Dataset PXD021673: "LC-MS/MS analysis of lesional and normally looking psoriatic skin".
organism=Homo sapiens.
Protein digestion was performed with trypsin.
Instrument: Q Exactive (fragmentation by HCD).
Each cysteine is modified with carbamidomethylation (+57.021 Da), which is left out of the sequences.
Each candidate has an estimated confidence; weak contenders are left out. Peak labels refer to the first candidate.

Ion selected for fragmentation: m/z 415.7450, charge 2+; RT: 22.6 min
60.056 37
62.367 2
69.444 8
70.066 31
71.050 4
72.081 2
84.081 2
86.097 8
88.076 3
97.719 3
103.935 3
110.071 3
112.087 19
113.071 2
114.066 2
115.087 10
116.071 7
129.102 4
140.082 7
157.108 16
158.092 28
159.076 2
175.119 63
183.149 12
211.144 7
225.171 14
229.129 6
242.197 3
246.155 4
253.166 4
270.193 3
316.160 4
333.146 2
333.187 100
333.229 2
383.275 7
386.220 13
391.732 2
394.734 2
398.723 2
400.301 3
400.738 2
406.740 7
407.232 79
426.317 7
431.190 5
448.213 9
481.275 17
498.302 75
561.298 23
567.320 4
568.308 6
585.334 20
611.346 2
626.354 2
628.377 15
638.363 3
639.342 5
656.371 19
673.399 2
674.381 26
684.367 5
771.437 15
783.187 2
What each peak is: y(1) +R 175.119 | y(2) +A 246.155 | y(3) +S 333.187 | y(4) +D 448.213 | y(5) +I 561.298 | y(6) +I 674.381 | b(2) +RI 270.193 | b(3) +I 383.275 | b(4) +D 498.302 | b(5) +S 585.334 | b(6) +A 656.371 | y(1)-H2O 157.108 | y(1)-NH3 158.092 | y(2)-NH3 229.129 | y(3)-NH3 316.160 | y(4)-NH3 431.190 | b(2)-NH3 253.166 | b(4)-NH3 481.275 | b(5)-H2O 567.320 | b(5)-NH3 568.308 | b(6)-H2O 638.363 | b(6)-NH3 639.342 | a(2) 242.197 | a(6) 628.377 | precursor-H2O 2+ 406.740 | precursor-NH3 2+ 407.232 | internal-SA 159.076 | imm L/I 86.097 | imm R-NH3 112.087
Assignment: RIIDSAR
Assignment confidence: 99%
PTMs: none
Elemental formula: C34H63N13O11
Calculated mass: 829.4770 Da
Error: -1.9 ppm
Explained intensity: 72%
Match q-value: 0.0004
From protein: 14-3-3 protein sigma (SFN, P31947)
Organism: Homo sapiens
Neutral mass: 829.475 Da